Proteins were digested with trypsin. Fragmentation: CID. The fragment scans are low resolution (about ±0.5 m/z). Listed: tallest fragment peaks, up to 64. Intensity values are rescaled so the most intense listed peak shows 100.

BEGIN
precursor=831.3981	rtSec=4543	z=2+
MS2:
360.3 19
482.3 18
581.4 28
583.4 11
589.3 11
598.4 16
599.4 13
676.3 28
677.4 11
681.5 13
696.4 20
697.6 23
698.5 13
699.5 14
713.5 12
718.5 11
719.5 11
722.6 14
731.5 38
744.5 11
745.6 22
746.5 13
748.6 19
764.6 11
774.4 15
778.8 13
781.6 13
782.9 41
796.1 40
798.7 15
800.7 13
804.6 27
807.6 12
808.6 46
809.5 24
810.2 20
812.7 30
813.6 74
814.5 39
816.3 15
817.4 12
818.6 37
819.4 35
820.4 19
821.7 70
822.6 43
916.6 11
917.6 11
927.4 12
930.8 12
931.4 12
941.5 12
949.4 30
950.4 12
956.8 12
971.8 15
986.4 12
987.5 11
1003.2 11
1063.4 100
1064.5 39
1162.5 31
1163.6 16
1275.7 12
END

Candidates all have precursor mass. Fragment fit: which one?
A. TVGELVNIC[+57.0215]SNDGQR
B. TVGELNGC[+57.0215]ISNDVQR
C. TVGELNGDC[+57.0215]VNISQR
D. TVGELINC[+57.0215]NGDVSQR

(A)
The matched b and y ions number 12 for A, 5 for B, 4 for C and 4 for D.

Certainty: 99%
Explained peaks: 360.3: y3 | 482.3: b5-H2O | 581.4: b6-H2O | 589.3: y5 | 676.3: y6 | 677.4: y6 M+1 | 713.5: b7 | 731.5: y13 2+ | 949.4: y8 | 950.4: y8 M+1 | 986.4: b9 | 1063.4: y9 | 1064.5: y9 M+1 | 1162.5: y10 | 1163.6: y10 M+1 | 1275.7: y11